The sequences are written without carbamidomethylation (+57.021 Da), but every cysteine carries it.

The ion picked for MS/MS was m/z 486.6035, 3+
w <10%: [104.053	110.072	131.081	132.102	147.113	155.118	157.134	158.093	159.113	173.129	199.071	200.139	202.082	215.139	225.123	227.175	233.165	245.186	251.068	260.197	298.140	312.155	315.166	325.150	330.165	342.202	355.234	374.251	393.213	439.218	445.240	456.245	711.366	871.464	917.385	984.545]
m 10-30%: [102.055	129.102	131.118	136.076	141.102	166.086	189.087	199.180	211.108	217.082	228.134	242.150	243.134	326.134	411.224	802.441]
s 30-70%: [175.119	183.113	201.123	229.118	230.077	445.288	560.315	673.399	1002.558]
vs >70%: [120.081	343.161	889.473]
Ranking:
1. INDLLSELDAAKR [secure, 99%]
Calculated mass: 1456.7886 Da | Precursor mass error: +0.1 ppm | Intensity explained: 72% | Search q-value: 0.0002 | Stretches of unproven order: I1-N2, A11-K12
Interpreted peaks:
mz,ion
889.473,y8
343.161,b3
201.123,int. LS
230.077,int. ND
445.288,y4
229.118,int. DL
175.119,y1
560.315,y5
673.399,y6
183.113,int. LS-H2O
1002.558,y9
802.441,y7
228.134,b2
199.180,int. LL-CO
217.082,int. SE
243.134,int. EL
326.134,b3-NH3
211.108,b2-NH3
102.055,immonium E
189.087,int. SE-CO
173.129,int. LS-CO
374.251,y3
315.166,a3
445.240,y8++
200.139,a2
202.082,int. ND-CO
215.139,int. EL-CO
227.175,int. LL
456.245,b4
312.155,int. LSE-H2O
225.123,int. EL-H2O
393.213,y7-NH3++
330.165,int. LSE
199.071,int. SE-H2O
158.093,y1-NH3
439.218,b4-NH3
871.464,y8-H2O
342.202,int. DLL
325.150,b3-H2O
984.545,y9-H2O

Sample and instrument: The protein sample was treated with trypsin for digestion. The peptides were measured on Q Exactive.